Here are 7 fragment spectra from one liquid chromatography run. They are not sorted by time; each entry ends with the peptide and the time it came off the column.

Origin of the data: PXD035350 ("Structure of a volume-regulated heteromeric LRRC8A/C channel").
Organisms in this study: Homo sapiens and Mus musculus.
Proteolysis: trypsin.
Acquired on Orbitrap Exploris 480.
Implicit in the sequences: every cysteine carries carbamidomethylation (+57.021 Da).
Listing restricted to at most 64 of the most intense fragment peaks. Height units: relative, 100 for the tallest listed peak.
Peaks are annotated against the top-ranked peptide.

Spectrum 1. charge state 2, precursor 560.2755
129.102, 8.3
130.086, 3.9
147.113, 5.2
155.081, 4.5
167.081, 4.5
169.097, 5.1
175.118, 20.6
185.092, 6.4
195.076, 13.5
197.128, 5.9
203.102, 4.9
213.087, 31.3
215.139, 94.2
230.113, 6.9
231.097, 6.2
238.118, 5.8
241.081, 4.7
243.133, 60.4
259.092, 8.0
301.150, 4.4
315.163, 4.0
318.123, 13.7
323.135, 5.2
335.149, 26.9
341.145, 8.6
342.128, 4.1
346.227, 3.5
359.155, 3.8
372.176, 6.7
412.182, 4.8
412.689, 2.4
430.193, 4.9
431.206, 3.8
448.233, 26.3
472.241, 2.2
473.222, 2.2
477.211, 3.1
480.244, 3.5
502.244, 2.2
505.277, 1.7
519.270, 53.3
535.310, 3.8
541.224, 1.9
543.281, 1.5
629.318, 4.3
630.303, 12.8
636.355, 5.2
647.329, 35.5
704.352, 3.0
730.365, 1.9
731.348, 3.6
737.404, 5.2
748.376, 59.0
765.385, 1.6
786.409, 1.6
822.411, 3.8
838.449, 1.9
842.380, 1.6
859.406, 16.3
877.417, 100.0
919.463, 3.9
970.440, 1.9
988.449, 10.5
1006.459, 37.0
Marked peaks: y1+ (175.12) | int(ET-CO) (203.10) | int(ET-H2O) (213.09) | a2+ (215.14) | int(TQ) (230.11) | int(ET) (231.10) | int(EE-H2O) (241.08) | b2+ (243.13) | int(EE) (259.09) | int(TQA) (301.15) | y2-NH3+ (318.12) | y2+ (335.15) | int(ETQ-H2O) (341.15) | int(ETQ) (359.16) | b3+ (372.18) | int(ETQA) (430.19) | y3-NH3+ (431.21) | y3+ (448.23) | b4+ (473.22) | y4-NH3+ (502.24) | y4+ (519.27) | y5-NH3+ (630.30) | y5+ (647.33) | y6-H2O+ (730.37) | y6-NH3+ (731.35) | y6+ (748.38) | y7-H2O+ (859.41) | y7+ (877.42) | y8-H2O+ (988.45) | y8+ (1006.46)
Sequence: LEETQAICR (confident, 99%)
Retention time: 38.1 min

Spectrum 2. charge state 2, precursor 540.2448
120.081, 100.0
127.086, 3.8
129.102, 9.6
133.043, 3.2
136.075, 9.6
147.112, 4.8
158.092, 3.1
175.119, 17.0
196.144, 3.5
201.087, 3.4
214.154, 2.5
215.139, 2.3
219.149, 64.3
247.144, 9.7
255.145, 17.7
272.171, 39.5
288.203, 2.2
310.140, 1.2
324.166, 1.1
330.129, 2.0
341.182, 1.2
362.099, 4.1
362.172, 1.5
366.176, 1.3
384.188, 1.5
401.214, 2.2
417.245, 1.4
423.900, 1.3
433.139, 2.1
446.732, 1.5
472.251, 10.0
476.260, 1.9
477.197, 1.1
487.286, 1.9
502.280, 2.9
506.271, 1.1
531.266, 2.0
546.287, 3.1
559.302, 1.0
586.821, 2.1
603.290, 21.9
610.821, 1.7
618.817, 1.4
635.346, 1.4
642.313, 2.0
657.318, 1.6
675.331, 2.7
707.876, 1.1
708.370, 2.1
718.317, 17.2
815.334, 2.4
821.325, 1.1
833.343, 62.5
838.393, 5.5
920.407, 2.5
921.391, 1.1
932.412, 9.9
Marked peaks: Imm-F (120.08) | y1-NH3+ (158.09) | y1+ (175.12) | int(AE) (201.09) | a2+ (219.15) | b2+ (247.14) | y2-NH3+ (255.15) | y2+ (272.17) | int(VDD) (330.13) | int(DDM) (362.10) | b3+ (362.17) | y3-NH3+ (384.19) | y3+ (401.21) | int(DDMA) (433.14) | y4+ (472.25) | b4+ (477.20) | y5+ (603.29) | y6+ (718.32) | y7-H2O+ (815.33) | y7+ (833.34) | y8+ (932.41)
Sequence: FVDDMAEPR (confident, 99%)
Retention time: 50.9 min

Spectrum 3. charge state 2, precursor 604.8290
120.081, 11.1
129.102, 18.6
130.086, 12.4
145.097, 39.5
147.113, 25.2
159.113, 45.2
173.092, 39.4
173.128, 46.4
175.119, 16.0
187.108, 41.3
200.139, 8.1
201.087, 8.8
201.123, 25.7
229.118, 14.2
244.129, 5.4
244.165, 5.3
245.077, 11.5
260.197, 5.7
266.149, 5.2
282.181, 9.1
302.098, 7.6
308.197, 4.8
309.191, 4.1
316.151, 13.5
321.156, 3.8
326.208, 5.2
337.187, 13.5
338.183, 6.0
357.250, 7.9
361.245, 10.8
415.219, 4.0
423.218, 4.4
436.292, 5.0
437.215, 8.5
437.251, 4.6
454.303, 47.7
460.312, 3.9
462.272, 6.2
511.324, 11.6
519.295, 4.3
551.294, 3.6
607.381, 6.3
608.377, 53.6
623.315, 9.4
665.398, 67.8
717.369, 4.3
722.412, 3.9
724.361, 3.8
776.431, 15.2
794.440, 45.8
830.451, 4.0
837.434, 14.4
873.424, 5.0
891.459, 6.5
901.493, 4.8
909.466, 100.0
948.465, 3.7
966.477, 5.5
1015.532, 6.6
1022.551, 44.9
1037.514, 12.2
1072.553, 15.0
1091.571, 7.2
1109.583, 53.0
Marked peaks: y1-H2O+ (129.10) | y1-NH3+ (130.09) | y1+ (147.11) | a2+ (159.11) | int(SL-CO) (173.13) | b2+ (187.11) | int(SL) (201.12) | int(LD) (229.12) | int(DE) (245.08) | y2+ (260.20) | b3-H2O+ (282.18) | int(DEG) (302.10) | int(PPI) (308.20) | int(SLD) (316.15) | y3+ (357.25) | b4+ (415.22) | y4-H2O+ (436.29) | y4+ (454.30) | int(PGPPI) (462.27) | y5+ (511.32) | y6+ (608.38) | y7+ (665.40) | y8-H2O+ (776.43) | y8+ (794.44) | y9-H2O+ (891.46) | y9+ (909.47) | y10+ (1022.55) | y11-H2O+ (1091.57) | y11+ (1109.58)
Sequence: VSLDEGPGPPIK (confident, 99%)
Retention time: 62.9 min

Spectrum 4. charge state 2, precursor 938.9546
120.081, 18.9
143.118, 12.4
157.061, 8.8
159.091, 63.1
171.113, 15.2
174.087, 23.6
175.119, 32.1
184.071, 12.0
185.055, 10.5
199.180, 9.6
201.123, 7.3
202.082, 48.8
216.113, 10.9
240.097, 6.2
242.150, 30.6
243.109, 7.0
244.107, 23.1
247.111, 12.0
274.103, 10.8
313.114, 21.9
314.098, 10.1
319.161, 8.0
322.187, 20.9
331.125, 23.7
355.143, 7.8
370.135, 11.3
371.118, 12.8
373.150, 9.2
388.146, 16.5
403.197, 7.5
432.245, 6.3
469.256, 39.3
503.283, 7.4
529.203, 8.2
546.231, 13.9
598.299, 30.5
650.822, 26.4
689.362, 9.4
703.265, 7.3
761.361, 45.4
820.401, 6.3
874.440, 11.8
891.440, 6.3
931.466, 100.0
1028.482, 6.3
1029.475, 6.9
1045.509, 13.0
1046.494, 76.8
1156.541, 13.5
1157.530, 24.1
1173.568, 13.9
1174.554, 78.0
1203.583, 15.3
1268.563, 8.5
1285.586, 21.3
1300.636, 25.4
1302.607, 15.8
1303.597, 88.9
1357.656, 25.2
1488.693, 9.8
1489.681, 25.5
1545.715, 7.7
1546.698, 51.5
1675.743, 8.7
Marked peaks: Imm-F (120.08) | a2+ (143.12) | Imm-W (159.09) | b2+ (171.11) | b3+ (242.15) | y3+ (319.16) | y4+ (432.25) | y5+ (503.28) | y12++ (650.82) | y6+ (689.36) | y7+ (820.40) | y8+ (891.44) | y11+ (1203.58) | y12+ (1300.64) | y13+ (1357.66) | y14+ (1488.69)
Sequence: GIAFMGPPSQAMWALGDK (confident, 99%)
Retention time: 97.3 min

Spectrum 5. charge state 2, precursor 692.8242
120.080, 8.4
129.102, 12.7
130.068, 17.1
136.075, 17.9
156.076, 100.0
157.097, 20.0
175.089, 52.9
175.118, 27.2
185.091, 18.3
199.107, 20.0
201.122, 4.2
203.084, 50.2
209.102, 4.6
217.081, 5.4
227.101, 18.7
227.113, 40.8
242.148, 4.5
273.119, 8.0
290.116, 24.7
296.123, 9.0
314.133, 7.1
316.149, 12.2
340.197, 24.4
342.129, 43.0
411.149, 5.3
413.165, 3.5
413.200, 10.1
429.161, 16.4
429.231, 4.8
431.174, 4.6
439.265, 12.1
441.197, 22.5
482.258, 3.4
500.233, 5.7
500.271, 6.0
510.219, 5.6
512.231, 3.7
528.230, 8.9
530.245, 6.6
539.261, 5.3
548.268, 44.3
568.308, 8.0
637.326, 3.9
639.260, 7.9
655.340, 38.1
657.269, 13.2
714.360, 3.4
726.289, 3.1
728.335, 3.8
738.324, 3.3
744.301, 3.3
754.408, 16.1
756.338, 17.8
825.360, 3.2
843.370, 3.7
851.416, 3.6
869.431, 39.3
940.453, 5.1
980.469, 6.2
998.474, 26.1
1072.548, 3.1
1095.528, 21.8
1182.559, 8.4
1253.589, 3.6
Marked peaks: y1+ (156.08) | int(SP-CO) (157.10) | a2+ (175.09) | int(SP) (185.09) | int(PE-CO) (199.11) | b2+ (203.08) | y2-H2O+ (209.10) | int(SE) (217.08) | int(PE) (227.10) | y2+ (227.11) | b3+ (290.12) | int(SPE-H2O) (296.12) | int(SPE) (314.13) | int(VSE) (316.15) | y3+ (340.20) | int(PED) (342.13) | int(SPED) (429.16) | int(SEVL) (429.23) | int(EDVS) (431.17) | y4+ (439.27) | int(PEDV) (441.20) | int(PEDVS) (528.23) | y10-H2O++ (539.26) | y10++ (548.27) | y5+ (568.31) | y6-H2O+ (637.33) | y6+ (655.34) | int(PEDVSE) (657.27) | y7+ (754.41) | y8-H2O+ (851.42) | y8+ (869.43) | y9-H2O+ (980.47) | y9+ (998.47) | y10+ (1095.53) | y11+ (1182.56) | y12+ (1253.59)
Sequence: MASPEDVSEVLAH (confident, 99%)
Retention time: 78.4 min

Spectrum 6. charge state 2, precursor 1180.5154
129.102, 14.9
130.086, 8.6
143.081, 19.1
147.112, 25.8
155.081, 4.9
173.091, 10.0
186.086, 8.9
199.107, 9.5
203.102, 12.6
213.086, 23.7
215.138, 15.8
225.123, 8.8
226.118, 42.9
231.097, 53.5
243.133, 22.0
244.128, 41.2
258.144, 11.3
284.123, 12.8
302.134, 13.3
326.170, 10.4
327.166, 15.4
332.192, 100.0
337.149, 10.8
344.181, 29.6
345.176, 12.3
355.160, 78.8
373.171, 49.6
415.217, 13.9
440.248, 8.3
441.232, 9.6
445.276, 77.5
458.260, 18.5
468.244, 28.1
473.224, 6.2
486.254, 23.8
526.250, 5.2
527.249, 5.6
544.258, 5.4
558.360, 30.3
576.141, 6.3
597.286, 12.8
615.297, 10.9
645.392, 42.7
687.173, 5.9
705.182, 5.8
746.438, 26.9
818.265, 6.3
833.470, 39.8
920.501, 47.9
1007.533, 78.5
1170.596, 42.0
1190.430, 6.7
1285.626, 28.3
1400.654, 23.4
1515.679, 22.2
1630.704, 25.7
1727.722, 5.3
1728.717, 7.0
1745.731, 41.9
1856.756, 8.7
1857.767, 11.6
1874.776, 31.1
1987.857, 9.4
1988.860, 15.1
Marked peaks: y1-H2O+ (129.10) | y1-NH3+ (130.09) | b2+ (143.08) | y1+ (147.11) | int(AT-H2O) (155.08) | int(AT) (173.09) | int(GQ) (186.09) | int(TE-CO) (203.10) | int(TE-H2O) (213.09) | int(EL-CO) (215.14) | int(EL-H2O) (225.12) | b3-H2O+ (226.12) | int(TE) (231.10) | int(EL) (243.13) | b3+ (244.13) | y2-NH3+ (258.14) | int(ATE-H2O) (284.12) | int(ATE) (302.13) | int(TEL-H2O) (326.17) | y3+ (332.19) | int(TEL) (344.18) | a4+ (345.18) | b4-H2O+ (355.16) | b4+ (373.17) | int(ATEL) (415.22) | y4+ (445.28) | a5+ (458.26) | b5-H2O+ (468.24) | int(TELE) (473.22) | b5+ (486.25) | y5+ (558.36) | b6-H2O+ (597.29) | b6+ (615.30) | y6+ (645.39) | y7+ (746.44) | y8+ (833.47) | y9+ (920.50) | y10+ (1007.53) | y11+ (1170.60) | b11+ (1190.43) | y12+ (1285.63) | y13+ (1400.65) | y14+ (1515.68) | y15+ (1630.70) | y16-H2O+ (1727.72) | y16-NH3+ (1728.72) | y16+ (1745.73) | y17-H2O+ (1856.76) | y17-H2O+ isotope (1857.77) | y17+ (1874.78) | y18+ (1987.86) | y18+ isotope (1988.86)
Sequence: AATELEDDDDDYSSSTSLLGQK (confident, 99%)
Retention time: 72.3 min

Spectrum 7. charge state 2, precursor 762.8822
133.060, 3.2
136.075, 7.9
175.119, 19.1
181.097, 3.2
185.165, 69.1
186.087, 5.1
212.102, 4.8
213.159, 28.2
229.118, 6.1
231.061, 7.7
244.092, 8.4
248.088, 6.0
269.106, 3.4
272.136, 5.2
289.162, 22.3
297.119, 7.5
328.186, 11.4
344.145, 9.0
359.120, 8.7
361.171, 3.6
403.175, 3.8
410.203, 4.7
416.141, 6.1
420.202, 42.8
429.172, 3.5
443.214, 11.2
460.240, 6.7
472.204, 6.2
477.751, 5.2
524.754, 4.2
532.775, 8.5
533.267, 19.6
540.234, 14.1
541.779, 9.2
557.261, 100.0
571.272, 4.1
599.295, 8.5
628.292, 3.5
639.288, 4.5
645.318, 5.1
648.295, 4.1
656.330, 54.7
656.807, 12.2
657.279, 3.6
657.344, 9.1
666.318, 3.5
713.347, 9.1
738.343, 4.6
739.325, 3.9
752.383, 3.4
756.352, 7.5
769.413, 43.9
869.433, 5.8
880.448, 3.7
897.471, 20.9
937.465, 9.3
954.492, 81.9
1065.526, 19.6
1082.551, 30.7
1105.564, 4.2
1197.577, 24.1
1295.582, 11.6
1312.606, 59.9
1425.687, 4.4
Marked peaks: y1+ (175.12) | a2+ (185.17) | int(QG) (186.09) | b2+ (213.16) | int(LD) (229.12) | int(DD) (231.06) | int(DQ) (244.09) | int(HM) (269.11) | y2-NH3+ (272.14) | y2+ (289.16) | b3+ (328.19) | int(LDD) (344.15) | int(DDQ) (359.12) | y3-NH3+ (403.18) | int(DDQG) (416.14) | y3+ (420.20) | int(DQGQ) (429.17) | b4+ (443.21) | int(LDDQ) (472.20) | y8++ (477.75) | y9-NH3++ (533.27) | y4-NH3+ (540.23) | y9++ (541.78) | y4+ (557.26) | b5+ (571.27) | y10++ (599.30) | b6+ (628.29) | y11-NH3++ (648.30) | y5+ (656.33) | y11++ (656.81) | y12++ (713.35) | b7-H2O+ (738.34) | b7-NH3+ (739.33) | y6-NH3+ (752.38) | b7+ (756.35) | y6+ (769.41) | b8+ (869.43) | y7-NH3+ (880.45) | y7+ (897.47) | y8-NH3+ (937.47) | y8+ (954.49) | y9-NH3+ (1065.53) | y9+ (1082.55) | b10+ (1105.56) | y10+ (1197.58) | y11-NH3+ (1295.58) | y11+ (1312.61) | y12+ (1425.69)
Sequence: VLDDQGQLVHMNR (confident, 99%)
Retention time: 55.6 min